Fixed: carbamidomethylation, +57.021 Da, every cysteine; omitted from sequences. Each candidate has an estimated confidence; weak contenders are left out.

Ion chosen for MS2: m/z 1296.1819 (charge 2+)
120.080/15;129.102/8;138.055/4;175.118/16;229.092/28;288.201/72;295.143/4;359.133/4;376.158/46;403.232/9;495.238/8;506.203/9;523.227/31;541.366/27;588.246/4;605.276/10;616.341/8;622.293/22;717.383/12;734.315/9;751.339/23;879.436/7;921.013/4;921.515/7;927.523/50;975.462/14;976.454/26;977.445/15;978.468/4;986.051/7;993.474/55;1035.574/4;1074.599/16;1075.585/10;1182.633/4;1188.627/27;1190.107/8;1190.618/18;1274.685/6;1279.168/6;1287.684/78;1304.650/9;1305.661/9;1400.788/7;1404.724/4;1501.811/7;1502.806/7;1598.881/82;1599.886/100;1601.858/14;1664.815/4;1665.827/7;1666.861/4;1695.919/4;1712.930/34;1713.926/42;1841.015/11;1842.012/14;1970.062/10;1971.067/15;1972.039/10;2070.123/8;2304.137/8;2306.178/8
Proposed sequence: NNFFVEKNPTIVNFPITNVDLR
Chance of being right: 0.99
Error: -2.0 ppm | Explained intensity: 84% | Organism: Homo sapiens | Observed mass: 2590.349 Da | Order not shown by the fragments: P15-I16, N18-V19
Explained peaks: 175.118: y1, 288.201: y2, 403.232: y3, 616.341: y5, 717.383: y6, 927.523: y8, 1074.599: y9, 1188.627: y10, 1287.684: y11, 1400.788: y12, 1501.811: y13, 1598.881: y14, 1712.930: y15, 1841.015: y16, 921.013: y16 2+, 1970.062: y17, 229.092: b2, 376.158: b3, 523.227: b4, 622.293: b5, 751.339: b6, 879.436: b7, 993.474: b8, 1304.650: b11, 1664.815: b14, 2304.137: b20, 1695.919: y15-NH3, 359.133: b3-NH3, 506.203: b4-NH3, 605.276: b5-NH3, 734.315: b6-NH3, 975.462: b8-H2O, 976.454: b8-NH3, 295.143: int. FF, 120.080: Imm-F, 921.515: y16 2+ isotope, 1305.661: b11 isotope, 1502.806: y13 isotope, 1599.886: y14 isotope, 1665.827: b14 isotope, 1713.926: y15 isotope, 1842.012: y16 isotope, 1971.067: y17 isotope

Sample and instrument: The origin of the sample is Homo sapiens. Recorded for this sample: extract: whole proteome; method: triplex SILAC (light/medium/heavy), basic reversed-phase fractionation, Q Exactive; silac mix: light lenalidomide 1 uM, medium lenalidomide 10 uM, heavy DMSO; fraction: 23. Enzyme used for proteolysis: trypsin. Fragmented using HCD.